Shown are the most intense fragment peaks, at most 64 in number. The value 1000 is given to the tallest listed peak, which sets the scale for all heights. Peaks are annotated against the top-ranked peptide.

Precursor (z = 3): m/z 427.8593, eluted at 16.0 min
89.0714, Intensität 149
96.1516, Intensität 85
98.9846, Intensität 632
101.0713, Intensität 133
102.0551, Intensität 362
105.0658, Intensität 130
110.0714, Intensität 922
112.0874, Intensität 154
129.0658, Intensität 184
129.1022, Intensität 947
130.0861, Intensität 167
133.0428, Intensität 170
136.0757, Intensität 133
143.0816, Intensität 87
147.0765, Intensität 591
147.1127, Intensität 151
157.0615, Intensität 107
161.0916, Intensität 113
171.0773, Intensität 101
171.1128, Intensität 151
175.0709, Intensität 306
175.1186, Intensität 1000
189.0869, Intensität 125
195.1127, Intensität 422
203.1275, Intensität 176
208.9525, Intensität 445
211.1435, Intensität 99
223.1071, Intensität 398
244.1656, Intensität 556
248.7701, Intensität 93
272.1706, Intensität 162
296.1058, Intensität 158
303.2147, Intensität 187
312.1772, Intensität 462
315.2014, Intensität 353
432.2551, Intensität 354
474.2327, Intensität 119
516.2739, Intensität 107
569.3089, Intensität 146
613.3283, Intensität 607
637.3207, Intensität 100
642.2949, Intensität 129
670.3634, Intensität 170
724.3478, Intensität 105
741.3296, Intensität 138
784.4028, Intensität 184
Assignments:
y1	175.1186
y2	303.2147
y3	432.2551
y4	569.3089
y5	670.3634
y6	784.4028
y7²⁺	474.2327
b2	175.0709
b2-H2O	157.0615
a2	147.0765
imm. E	102.0551
imm. H	110.0714
imm. R-NH3	112.0874
imm. C(cam)	133.0428
imm. Y	136.0757
Proposed peptides:
  SSC(cam)YNTHEKR, 0.99
Formula: C51H80N18O19S
Monoisotopic mass: 1280.5568 Da
Explained intensity: 39%
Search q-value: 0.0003
Protein: Glutamate receptor ionotropic, NMDA 2B (Grin2b, Q01097)
Residues: 319-328
Protein's organism: Mus musculus
Order taken from the database: none

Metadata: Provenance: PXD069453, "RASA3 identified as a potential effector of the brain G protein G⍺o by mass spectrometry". The analysed material came from Mus musculus. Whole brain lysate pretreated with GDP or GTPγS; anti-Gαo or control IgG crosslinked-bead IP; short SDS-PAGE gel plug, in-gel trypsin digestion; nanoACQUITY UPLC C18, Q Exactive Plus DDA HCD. Sample details: material: whole brain lysate immunoprecipitate; treatment: control IgG IP; extract: gel plug in-gel tryptic digest. Digestion enzyme: trypsin. Run on Q Exactive Plus.